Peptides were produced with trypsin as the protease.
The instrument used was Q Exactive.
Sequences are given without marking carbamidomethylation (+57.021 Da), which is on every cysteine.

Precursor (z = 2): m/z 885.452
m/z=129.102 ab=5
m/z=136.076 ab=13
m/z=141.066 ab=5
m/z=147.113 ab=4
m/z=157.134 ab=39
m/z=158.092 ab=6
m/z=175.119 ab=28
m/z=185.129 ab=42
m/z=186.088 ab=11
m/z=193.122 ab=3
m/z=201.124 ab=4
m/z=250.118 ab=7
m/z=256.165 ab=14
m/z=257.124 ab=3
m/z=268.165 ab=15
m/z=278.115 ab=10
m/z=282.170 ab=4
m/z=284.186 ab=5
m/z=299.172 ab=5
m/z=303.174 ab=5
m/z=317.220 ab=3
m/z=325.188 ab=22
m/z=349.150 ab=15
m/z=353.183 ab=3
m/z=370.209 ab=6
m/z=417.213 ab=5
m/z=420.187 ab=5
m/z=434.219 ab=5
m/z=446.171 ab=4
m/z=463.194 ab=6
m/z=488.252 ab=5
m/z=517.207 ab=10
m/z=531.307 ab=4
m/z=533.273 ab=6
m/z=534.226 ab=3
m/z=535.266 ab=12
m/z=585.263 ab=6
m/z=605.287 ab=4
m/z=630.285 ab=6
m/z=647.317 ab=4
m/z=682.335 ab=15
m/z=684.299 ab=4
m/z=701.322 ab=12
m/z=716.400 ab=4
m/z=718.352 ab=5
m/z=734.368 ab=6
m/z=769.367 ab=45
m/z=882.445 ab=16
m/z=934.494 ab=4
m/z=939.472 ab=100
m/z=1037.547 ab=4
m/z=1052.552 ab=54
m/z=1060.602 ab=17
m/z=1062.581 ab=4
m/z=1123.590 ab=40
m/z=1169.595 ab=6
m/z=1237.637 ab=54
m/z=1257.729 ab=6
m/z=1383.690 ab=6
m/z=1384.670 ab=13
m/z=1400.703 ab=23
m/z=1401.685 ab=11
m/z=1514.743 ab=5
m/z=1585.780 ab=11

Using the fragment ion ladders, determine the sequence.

For the precursor at m/z 885.452 in charge state 2+, the neutral mass is 1768.889 Da.

From a start of water plus a proton (19.018), the y ions read from the C-terminal end:
y1 175.119: +156.101 = R
y2 303.174: +128.055 = Q
y3 434.219: +131.045 = M
y4 535.266: +101.047 = T
y5 682.335: +147.069 = F
y6 769.367: +87.032 = S
y7 882.445: +113.078 = L/I
y8 939.472: +57.027 = G
y9 1052.552: +113.080 = L/I
y10 1123.590: +71.038 = A
y11 1237.637: +114.047 = N
y12 1400.703: +163.066 = Y
y13 1514.743: +114.040 = N
y14 1585.780: +71.037 = A
Taking the last y ion from MH+ leaves 184.12 = a gap that may be A + L/I (this step gives no order)

The b series goes from the N-terminus, and its starting value is a proton (1.007):
b2 185.129: +184.122 = a gap that may be A + L/I (this step gives no order)
b3 256.165: +71.036 = A
b4 370.209: +114.044 = N
b5 533.273: +163.064 = Y
b6 647.317: +114.044 = N
b7 718.352: +71.035 = A

Sequence with mass gaps: <184.122>ANYNALGLSFTMQR. Leu and Ile weigh the same, so both are written L.

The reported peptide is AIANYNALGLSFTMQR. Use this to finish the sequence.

- AI: calculated 184.121, observed 184.122
Whole peptide: calculated 1768.893 Da, measured 1768.889.

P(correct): 99%
Fragment ions:
y8+	939.472
y11+	1237.637
y9+	1052.552
y6+	769.367
b2+	185.129
y10+	1123.590
a2+	157.134
y1+	175.119
y12+	1400.703
y7+	882.445
y5+	682.335
ANY internal	349.150
b3+	256.165
immonium Y	136.076
b7-NH3+	701.322
y4+	535.266
y14+	1585.780
AN internal	186.088
NY internal	278.115
NY-CO internal	250.118
b6-NH3+	630.285
b4+	370.209
ANYN internal	463.194
b5+	533.273
y1-NH3+	158.092
b7+	718.352
y13+	1514.743
IAN internal	299.172
y3+	434.219
y2+	303.174
LS internal	201.124
b6+	647.317
b4-NH3+	353.183